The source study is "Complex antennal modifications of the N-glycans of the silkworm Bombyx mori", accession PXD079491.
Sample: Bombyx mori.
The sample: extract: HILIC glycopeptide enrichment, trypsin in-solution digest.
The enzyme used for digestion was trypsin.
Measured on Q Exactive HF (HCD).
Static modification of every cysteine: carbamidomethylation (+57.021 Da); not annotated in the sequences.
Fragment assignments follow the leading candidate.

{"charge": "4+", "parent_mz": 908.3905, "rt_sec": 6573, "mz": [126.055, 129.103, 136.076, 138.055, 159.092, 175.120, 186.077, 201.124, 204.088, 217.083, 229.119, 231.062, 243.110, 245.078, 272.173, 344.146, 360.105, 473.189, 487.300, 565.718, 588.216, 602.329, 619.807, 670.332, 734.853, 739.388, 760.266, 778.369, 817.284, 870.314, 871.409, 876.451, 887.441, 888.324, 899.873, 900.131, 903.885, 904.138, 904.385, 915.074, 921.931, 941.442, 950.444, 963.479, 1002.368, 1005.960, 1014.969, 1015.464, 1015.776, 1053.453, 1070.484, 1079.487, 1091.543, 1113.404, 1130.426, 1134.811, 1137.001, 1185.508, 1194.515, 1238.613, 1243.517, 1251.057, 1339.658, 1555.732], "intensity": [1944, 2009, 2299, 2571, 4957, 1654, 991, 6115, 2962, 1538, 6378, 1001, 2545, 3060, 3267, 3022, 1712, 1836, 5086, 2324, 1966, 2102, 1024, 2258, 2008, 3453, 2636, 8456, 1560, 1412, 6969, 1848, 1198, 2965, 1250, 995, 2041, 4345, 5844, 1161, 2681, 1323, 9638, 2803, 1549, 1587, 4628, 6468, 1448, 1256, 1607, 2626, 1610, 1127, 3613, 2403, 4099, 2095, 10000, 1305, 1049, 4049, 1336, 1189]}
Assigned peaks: 175.120 y1, 272.173 y2, 487.300 y4, 602.329 y5, 739.388 y6, 876.451 y7, 963.479 y8, 1091.543 y9, 1238.613 y10, 619.807 y10 2+, 1339.658 y11, 670.332 y11 2+, 734.853 y12 2+, 1555.732 y13, 778.369 y13 2+, 871.409 y14 2+, 921.931 y15 2+, 950.444 y16 2+, 1014.969 y17 2+, 1079.487 y18 2+, 1137.001 y19 2+, 1194.515 y20 2+, 1251.057 y21 2+, 915.074 y23 3+, 1053.453 y28 3+, 1134.811 y30 3+, 229.119 b2, 344.146 b3, 473.189 b4, 588.216 b5, 760.266 b7, 817.284 b8, 888.324 b9, 1002.368 b10, 1130.426 b11, 1243.517 b12, 941.442 y16-H2O 2+, 1005.960 y17-H2O 2+, 1070.484 y18-H2O 2+, 1185.508 y20-H2O 2+, 870.314 b9-H2O, 1113.404 b11-NH3, 201.124 a2, 903.885 parent-H2O 4+, 904.138 parent-NH3 4+, 217.083 SE internal, 231.062 DD internal, 243.110 NQ internal, 245.078 ED internal, 360.105 DED internal, 159.092 imm W, 904.385 parent-NH3 4+ isotope, 1015.464 y17 2+ isotope
ID: VEDEDGDGANQLDDEEGTWSETFQSHHDSKPR
Confidence: 99%
Close rivals: -
Modifications: none | Precursor error: +7.7 ppm | Cleavages seen: 28 of 31 | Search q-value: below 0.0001 | Precursor neutral mass: 3629.533 Da | Order taken from the database: V1-E2, G6-D7, S29-K30